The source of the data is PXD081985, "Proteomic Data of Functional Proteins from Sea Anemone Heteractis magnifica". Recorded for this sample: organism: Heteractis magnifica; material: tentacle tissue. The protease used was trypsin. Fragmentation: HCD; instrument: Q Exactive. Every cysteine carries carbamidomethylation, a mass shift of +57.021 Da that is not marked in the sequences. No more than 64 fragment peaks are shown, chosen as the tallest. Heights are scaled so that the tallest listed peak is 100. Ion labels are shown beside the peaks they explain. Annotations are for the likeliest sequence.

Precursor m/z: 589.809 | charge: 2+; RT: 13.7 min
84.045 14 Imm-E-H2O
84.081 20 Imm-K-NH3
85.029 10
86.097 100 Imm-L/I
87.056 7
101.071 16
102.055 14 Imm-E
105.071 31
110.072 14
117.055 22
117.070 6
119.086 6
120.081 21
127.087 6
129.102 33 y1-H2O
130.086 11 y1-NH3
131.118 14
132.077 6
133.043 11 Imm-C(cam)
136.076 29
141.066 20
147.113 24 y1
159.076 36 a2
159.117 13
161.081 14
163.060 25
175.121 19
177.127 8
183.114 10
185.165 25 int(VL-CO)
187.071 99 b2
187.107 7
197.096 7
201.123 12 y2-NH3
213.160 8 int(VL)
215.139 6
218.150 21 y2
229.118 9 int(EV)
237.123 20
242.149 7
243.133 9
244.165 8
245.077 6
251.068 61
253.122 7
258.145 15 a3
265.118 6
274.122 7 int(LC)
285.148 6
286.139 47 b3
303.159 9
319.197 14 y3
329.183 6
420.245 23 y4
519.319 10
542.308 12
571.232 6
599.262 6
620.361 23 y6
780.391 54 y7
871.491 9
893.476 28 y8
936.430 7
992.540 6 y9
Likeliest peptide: GEVLCTVTTAK (99%)
Matched intensity: 56%
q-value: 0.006
Observed mass: 1177.603 Da
Order taken from the database: G1-E2, T6-V7